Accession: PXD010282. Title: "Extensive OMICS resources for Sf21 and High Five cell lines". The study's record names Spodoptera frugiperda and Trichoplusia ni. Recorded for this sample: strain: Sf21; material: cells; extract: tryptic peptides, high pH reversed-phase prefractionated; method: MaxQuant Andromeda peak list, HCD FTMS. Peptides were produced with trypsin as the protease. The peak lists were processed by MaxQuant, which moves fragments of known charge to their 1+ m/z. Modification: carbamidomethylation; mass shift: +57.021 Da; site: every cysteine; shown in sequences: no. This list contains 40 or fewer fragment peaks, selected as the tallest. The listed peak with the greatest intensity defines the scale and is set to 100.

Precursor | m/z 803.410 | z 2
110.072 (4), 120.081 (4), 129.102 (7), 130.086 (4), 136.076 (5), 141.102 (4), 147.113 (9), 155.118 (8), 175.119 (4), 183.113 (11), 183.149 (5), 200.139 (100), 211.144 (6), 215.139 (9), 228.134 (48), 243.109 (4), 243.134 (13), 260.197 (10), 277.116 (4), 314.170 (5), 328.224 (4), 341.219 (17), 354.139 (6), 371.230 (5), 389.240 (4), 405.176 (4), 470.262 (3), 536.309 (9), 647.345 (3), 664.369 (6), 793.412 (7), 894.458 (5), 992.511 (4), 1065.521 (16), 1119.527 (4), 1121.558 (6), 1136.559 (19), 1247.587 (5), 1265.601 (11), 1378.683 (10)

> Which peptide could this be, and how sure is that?
NILEAGNTEQFELK, confident, 99%

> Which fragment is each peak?
147.113: y1
260.197: y2
389.240: y3
536.309: y4
664.369: y5
793.412: y6
894.458: y7
1065.521: y9
1136.559: y10
1265.601: y11
1378.683: y12
228.134: b2
341.219: b3
470.262: b4
129.102: y1-H2O
130.086: y1-NH3
371.230: y3-H2O
647.345: y5-NH3
1119.527: y10-NH3
1247.587: y11-H2O
200.139: a2
215.139: int LE-CO
243.109: int AGN
243.134: int LE
277.116: int FE
314.170: int LEA
405.176: int EQF
120.081: F immonium

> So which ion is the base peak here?
The m/z 200.139 peak is a2, meaning the first 2 residues (NI), charge 1+, minus CO.

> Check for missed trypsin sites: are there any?
Missed sites: 0.

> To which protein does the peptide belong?
Uncharacterized protein LOC118277042 (LOC118277042, A0A9R0EQS6, Spodoptera frugiperda), residues 440 to 453 (not unique: other genes encoding it, 1).

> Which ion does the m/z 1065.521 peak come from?
The peak at m/z 1065.521 is the ion y9, which here means the last 9 residues (GNTEQFELK), charge 1+.